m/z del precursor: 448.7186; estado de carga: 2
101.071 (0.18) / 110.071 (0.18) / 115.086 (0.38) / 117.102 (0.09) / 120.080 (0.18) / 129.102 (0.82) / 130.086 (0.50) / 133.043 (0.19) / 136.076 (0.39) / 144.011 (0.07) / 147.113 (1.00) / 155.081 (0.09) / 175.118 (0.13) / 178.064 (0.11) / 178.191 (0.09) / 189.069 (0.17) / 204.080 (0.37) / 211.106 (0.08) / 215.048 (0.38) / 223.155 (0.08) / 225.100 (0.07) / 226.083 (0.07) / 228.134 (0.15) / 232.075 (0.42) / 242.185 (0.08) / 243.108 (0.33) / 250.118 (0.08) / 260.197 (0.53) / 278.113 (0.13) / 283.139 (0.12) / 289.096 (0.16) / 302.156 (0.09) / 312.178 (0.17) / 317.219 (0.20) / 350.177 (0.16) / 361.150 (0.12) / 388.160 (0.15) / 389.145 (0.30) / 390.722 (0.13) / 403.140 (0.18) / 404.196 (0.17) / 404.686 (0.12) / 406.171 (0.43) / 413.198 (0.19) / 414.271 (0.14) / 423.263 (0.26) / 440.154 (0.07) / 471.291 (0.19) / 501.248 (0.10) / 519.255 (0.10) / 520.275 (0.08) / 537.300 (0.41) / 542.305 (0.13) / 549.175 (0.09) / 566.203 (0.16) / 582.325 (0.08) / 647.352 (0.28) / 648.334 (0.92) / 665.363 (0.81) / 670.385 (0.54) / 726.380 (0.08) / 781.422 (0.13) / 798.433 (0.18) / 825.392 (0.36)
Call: AC(+57.02)QNYLK
Assignment confidence: confident, 99%
Mods: carbamidomethylation on C2; Elemental formula: C38H61N11O12S; Calculated monoisotopic mass: 895.4222 Da; Bond coverage: 6 of 6; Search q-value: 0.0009
What each peak is: Q immonium at 101.07 | y1-H2O at 129.10 | y1-NH3 at 130.09 | C(cam) immonium at 133.04 | Y immonium at 136.08 | y1 at 147.11 | a2 at 204.08 | b2 at 232.08 | y2-H2O at 242.19 | QN internal at 243.11 | NY-CO internal at 250.12 | y2 at 260.20 | NY internal at 278.11 | C(+57.02)Q internal at 289.10 | C(+57.02)QN internal at 403.14 | y6-NH3(2+) at 404.69 | QNY internal at 406.17 | y6(2+) at 413.20 | y3 at 423.26 | QNYL internal at 519.26 | y4-NH3 at 520.28 | y4 at 537.30 | C(+57.02)QNY internal at 566.20 | y5-NH3 at 648.33 | y5 at 665.36 | y6 at 825.39

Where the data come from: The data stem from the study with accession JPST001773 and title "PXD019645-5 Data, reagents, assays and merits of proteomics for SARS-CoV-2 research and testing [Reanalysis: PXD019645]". Protein cleavage by trypsin. What were the spectra measured on? Orbitrap Fusion Lumos.